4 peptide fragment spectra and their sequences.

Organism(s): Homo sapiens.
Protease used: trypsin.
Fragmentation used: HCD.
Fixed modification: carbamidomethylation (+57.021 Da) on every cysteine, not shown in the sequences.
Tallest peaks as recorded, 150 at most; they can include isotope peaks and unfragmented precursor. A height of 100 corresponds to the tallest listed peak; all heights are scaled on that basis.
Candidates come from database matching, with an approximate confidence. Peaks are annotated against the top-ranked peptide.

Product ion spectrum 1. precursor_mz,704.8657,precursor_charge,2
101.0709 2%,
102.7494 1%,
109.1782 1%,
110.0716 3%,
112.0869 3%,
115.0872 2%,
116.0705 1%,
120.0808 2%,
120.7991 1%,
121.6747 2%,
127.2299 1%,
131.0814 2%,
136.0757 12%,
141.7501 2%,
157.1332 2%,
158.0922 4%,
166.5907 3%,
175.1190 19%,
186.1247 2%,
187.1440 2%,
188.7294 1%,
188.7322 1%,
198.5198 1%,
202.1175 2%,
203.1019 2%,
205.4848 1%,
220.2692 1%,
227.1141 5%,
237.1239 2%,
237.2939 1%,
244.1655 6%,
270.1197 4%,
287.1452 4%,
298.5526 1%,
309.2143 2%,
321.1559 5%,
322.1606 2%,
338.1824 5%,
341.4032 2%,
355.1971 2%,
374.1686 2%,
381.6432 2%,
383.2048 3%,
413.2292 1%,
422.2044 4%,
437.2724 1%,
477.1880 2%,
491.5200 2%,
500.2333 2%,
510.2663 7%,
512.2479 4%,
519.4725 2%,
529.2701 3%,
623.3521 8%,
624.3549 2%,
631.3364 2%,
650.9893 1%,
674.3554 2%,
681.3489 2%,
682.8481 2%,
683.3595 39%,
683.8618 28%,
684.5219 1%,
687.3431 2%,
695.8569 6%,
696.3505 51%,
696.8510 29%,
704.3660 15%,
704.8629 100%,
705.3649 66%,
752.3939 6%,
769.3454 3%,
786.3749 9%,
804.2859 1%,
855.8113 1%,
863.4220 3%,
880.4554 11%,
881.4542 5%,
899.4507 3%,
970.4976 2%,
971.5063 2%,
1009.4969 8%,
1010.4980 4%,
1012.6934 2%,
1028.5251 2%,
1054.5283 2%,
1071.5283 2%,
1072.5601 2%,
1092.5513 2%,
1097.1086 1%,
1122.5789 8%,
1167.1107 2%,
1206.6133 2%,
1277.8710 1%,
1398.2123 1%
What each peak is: 175.1190 = y1, 338.1824 = y2, 510.2663 = y4, 623.3521 = y5, 752.3939 = y6, 880.4554 = y7, 1009.4969 = y8, 1122.5789 = y9, 287.1452 = b2, 529.2701 = b4, 786.3749 = b6, 899.4507 = b7, 970.4976 = b8, 158.0922 = y1-NH3, 321.1559 = y2-NH3, 422.2044 = y3-NH3, 863.4220 = y7-NH3, 631.3364 = y10-NH3(2+), 270.1197 = b2-NH3, 383.2048 = b3-NH3, 512.2479 = b4-NH3, 769.3454 = b6-NH3, 1054.5283 = b9-NH3, 695.8569 = parent-H2O(2+), 696.3505 = parent-NH3(2+), 704.8629 = parent(2+), 500.2333 = LEQE internal, 101.0709 = imm. Q, 112.0869 = imm. R-NH3, 136.0757 = imm. Y, 322.1606 = y2-NH3 iso1, 624.3549 = y5 iso1, 696.8510 = parent-NH3(2+) iso1, 705.3649 = parent(2+) iso1, 881.4542 = y7 iso1, 971.5063 = b8 iso1, 1010.4980 = y8 iso1
Sequence: [+43.0058]-SRLEQEIATYR
Confidence: 99%
Mods: carbamylation on the N-terminus; Taxon: Homo sapiens; Neutral mass: 1407.717 Da

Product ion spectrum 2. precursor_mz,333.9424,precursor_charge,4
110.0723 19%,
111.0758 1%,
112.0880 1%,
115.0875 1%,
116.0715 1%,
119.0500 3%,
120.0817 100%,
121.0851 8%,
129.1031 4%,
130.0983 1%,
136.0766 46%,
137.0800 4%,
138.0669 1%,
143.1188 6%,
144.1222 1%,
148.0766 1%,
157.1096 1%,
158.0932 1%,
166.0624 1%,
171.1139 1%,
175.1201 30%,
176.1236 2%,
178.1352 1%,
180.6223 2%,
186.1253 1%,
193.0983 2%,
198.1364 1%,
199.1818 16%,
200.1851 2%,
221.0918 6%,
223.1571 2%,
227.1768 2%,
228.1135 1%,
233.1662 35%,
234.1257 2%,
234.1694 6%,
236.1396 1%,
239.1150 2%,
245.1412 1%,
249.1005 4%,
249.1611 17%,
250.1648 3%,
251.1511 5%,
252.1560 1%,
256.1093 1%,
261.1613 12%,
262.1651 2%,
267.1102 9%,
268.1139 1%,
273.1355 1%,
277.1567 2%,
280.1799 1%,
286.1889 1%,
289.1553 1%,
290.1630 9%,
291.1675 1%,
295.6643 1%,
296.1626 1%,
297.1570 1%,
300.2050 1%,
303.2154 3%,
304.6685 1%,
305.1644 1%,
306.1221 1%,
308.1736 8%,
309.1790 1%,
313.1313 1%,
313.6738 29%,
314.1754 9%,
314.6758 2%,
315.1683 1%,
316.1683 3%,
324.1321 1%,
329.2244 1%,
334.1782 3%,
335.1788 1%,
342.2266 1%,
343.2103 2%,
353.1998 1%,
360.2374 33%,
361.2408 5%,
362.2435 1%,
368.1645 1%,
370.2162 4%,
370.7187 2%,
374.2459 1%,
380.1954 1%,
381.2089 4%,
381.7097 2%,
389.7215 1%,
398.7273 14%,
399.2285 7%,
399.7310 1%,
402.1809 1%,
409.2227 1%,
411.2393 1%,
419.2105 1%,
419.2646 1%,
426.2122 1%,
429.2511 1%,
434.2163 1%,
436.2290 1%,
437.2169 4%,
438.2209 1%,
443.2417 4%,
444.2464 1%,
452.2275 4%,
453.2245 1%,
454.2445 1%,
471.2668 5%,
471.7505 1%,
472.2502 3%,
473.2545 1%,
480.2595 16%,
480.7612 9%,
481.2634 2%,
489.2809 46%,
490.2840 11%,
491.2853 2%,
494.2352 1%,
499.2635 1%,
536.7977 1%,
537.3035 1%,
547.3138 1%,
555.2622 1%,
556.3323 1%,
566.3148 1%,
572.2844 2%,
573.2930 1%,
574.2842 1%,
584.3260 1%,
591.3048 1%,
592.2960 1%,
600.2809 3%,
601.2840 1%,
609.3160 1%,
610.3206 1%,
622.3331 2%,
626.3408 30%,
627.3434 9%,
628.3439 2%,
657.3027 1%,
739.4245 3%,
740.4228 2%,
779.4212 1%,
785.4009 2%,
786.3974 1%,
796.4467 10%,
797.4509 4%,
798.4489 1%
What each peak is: 175.1201 = y1, 303.2154 = y2, 360.2374 = y3, 180.6223 = y3(2+), 489.2809 = y4, 245.1412 = y4(2+), 626.3408 = y5, 313.6738 = y5(2+), 739.4245 = y6, 370.2162 = y6(2+), 796.4467 = y7, 398.7273 = y7(2+), 480.2595 = y8(2+), 536.7977 = y9(2+), 261.1613 = b2, 374.2459 = b3, 157.1096 = y1-H2O, 158.0932 = y1-NH3, 286.1889 = y2-NH3, 342.2266 = y3-H2O, 343.2103 = y3-NH3, 471.2668 = y4-H2O, 472.2502 = y4-NH3, 236.1396 = y4-H2O(2+), 609.3160 = y5-NH3, 304.6685 = y5-H2O(2+), 305.1644 = y5-NH3(2+), 779.4212 = y7-NH3, 389.7215 = y7-H2O(2+), 471.7505 = y8-NH3(2+), 233.1662 = a2, 143.1188 = GL-CO internal, 171.1139 = GL internal, 186.1253 = GK internal, 193.0983 = YG-CO internal, 199.1818 = LL-CO internal, 221.0918 = YG internal, 223.1571 = LH-CO internal, 227.1768 = LL internal, 239.1150 = HE-CO internal, 249.1005 = HE-H2O internal, 249.1611 = LY-CO internal, 251.1511 = LH internal, 267.1102 = HE internal, 277.1567 = LY internal, 297.1570 = EGK-H2O internal, 306.1221 = HEG-H2O internal, 308.1736 = GLH internal, 315.1683 = EGK internal, 324.1321 = HEG internal, 334.1782 = LYG internal, 380.1954 = LHE internal, 437.2169 = GLHE internal, 452.2275 = HEGK internal, 110.0723 = imm. H, 112.0880 = imm. R-NH3, 120.0817 = imm. F, 136.0766 = imm. Y, 111.0758 = imm. H iso1, 121.0851 = imm. F iso1, 137.0800 = imm. Y iso1, 144.1222 = GL-CO internal iso1, 176.1236 = y1 iso1, 200.1851 = LL-CO internal iso1, 234.1694 = a2 iso1, 250.1648 = LY-CO internal iso1, 252.1560 = LH internal iso1, 262.1651 = b2 iso1, 268.1139 = HE internal iso1, 309.1790 = GLH internal iso1, 314.1754 = y5(2+) iso1, 314.6758 = y5(2+) iso2, 335.1788 = LYG internal iso1, 361.2408 = y3 iso1, 362.2435 = y3 iso2, 370.7187 = y6(2+) iso1, 399.2285 = y7(2+) iso1, 399.7310 = y7(2+) iso2, 438.2209 = GLHE internal iso1, 473.2545 = y4-NH3 iso1, 480.7612 = y8(2+) iso1, 481.2634 = y8(2+) iso2, 490.2840 = y4 iso1, 491.2853 = y4 iso2, 537.3035 = y9(2+) iso1, 610.3206 = y5-NH3 iso1, 627.3434 = y5 iso1, 628.3439 = y5 iso2, 740.4228 = y6 iso1, 797.4509 = y7 iso1, 798.4489 = y7 iso2
Sequence: FLLYGLHEGKR
Confidence: 99%
Mods: none; Neutral mass: 1331.740 Da

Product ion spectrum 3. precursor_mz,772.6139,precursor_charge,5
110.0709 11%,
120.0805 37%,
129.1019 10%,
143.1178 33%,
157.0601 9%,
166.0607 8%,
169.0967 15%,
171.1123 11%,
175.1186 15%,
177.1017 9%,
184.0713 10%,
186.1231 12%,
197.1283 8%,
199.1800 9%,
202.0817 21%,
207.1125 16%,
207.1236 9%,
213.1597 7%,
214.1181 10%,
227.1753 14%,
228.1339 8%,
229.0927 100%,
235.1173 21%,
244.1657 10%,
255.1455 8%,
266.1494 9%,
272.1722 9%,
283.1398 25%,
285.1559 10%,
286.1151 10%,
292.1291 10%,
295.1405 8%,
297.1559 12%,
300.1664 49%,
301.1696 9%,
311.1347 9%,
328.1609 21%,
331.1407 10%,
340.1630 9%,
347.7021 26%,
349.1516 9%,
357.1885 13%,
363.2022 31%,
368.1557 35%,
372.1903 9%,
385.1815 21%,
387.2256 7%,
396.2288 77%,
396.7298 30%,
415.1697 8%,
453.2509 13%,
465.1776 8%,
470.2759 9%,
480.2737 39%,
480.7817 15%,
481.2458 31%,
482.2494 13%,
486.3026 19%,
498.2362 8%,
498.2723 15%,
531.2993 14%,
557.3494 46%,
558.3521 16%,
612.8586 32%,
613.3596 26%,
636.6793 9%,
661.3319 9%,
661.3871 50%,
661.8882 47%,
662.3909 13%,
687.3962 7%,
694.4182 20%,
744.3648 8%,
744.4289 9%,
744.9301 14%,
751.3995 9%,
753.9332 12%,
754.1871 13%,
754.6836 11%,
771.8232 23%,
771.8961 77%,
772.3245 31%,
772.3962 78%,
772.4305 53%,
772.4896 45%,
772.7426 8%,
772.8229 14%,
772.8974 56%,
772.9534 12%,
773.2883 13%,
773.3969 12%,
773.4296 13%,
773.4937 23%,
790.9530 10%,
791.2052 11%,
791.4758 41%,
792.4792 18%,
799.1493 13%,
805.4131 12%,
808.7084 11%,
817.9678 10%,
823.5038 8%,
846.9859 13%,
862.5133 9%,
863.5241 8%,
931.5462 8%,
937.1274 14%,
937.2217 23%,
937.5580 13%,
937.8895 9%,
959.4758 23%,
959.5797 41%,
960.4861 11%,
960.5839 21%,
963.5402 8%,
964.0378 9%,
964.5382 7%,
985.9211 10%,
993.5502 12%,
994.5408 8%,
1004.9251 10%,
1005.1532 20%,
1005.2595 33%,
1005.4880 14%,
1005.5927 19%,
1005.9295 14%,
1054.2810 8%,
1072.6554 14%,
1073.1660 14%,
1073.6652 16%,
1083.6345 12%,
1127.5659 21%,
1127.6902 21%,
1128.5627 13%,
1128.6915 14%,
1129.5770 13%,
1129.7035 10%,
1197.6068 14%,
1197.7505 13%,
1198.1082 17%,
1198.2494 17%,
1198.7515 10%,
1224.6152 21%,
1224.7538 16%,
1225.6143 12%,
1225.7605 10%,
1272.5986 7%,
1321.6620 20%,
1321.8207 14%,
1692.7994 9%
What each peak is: 175.1186 = y1, 272.1722 = y2, 486.3026 = y4, 347.7021 = y6(2+), 396.2288 = y7(2+), 480.2737 = y9(2+), 229.0927 = b3, 328.1609 = b4, 385.1815 = b5, 255.1455 = y2-NH3, 387.2256 = y7-H2O(2+), 311.1347 = b4-NH3, 368.1557 = b5-NH3, 300.1664 = a4, 357.1885 = a5, 184.0713 = GGS-H2O internal, 202.0817 = GGS internal, 266.1494 = PPA internal, 285.1559 = GIN internal, 292.1291 = SFG internal, 331.1407 = NSF-H2O internal, 349.1516 = NSF internal, 363.2022 = PPPA internal, 110.0709 = imm. H, 120.0805 = imm. F, 301.1696 = a4 iso1, 396.7298 = y7(2+) iso1
Sequence: GGNVGINSFGFGGSNVHIILRPNTQPPPAPAPHATLPR isolated at M+1
Confidence: 90%
Mods: none; Taxon: Homo sapiens; Neutral mass: 3858.033 Da (M+1 peak)

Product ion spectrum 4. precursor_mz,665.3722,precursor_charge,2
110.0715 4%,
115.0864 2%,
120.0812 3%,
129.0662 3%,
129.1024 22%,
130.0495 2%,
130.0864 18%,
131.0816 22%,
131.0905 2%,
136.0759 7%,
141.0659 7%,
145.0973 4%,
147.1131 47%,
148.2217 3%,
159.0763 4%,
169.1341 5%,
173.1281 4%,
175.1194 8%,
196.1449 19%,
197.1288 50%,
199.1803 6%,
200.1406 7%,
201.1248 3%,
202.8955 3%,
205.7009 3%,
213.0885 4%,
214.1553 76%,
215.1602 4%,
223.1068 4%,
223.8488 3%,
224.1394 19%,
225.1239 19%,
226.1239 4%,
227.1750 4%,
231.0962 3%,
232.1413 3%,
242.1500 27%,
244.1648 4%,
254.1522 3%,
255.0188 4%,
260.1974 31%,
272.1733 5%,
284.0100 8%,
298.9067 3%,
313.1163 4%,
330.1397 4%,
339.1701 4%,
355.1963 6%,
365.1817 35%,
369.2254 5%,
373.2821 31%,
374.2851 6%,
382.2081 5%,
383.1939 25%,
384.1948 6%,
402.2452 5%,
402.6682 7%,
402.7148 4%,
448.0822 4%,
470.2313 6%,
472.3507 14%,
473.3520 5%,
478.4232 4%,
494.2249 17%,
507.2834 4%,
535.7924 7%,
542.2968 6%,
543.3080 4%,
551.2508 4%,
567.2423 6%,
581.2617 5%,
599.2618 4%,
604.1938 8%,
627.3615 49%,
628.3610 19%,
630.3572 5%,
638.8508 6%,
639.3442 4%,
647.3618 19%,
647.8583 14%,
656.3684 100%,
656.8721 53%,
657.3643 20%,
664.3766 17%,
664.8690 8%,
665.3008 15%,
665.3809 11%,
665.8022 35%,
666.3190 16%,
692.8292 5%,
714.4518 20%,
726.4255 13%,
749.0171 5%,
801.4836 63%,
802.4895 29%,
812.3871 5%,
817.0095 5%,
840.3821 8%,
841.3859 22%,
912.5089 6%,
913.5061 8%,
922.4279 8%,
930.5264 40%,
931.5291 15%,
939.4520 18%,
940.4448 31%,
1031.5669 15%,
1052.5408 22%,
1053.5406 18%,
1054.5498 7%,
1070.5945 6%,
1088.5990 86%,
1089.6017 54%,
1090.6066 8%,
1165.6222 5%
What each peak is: 147.1131 = y1, 260.1974 = y2, 373.2821 = y3, 472.3507 = y4, 714.4518 = y6, 801.4836 = y7, 930.5264 = y8, 1031.5669 = y9, 1088.5990 = y10, 242.1500 = b2, 129.1024 = y1-H2O, 130.0864 = y1-NH3, 912.5089 = y8-H2O, 913.5061 = y8-NH3, 507.2834 = y9-H2O(2+), 1070.5945 = y10-H2O, 535.7924 = y10-H2O(2+), 224.1394 = b2-H2O, 225.1239 = b2-NH3, 382.2081 = b4-H2O, 383.1939 = b4-NH3, 840.3821 = b8-H2O, 939.4520 = b9-H2O, 940.4448 = b9-NH3, 1052.5408 = b10-H2O, 1165.6222 = b11-H2O, 214.1553 = a2, 656.3684 = parent-H2O(2+), 131.0816 = GT-CO internal, 141.0659 = GT-H2O internal, 159.0763 = GT internal, 199.1803 = LI-CO internal, 213.0885 = TE-H2O internal, 227.1750 = LI internal, 231.0962 = TE internal, 330.1397 = SNQ internal, 131.0905 = y1-NH3 iso1, 215.1602 = a2 iso1, 374.2851 = y3 iso1, 384.1948 = b4-NH3 iso1, 473.3520 = y4 iso1, 656.8721 = parent-H2O(2+) iso1, 802.4895 = y7 iso1, 931.5291 = y8 iso1, 1053.5406 = b10-H2O iso1, 1054.5498 = b10-H2O iso2, 1089.6017 = y10 iso1, 1090.6066 = y10 iso2
Sequence: QLGTESNQVLIK
Confidence: 99%
Mods: none; Taxon: Homo sapiens; Neutral mass: 1328.730 Da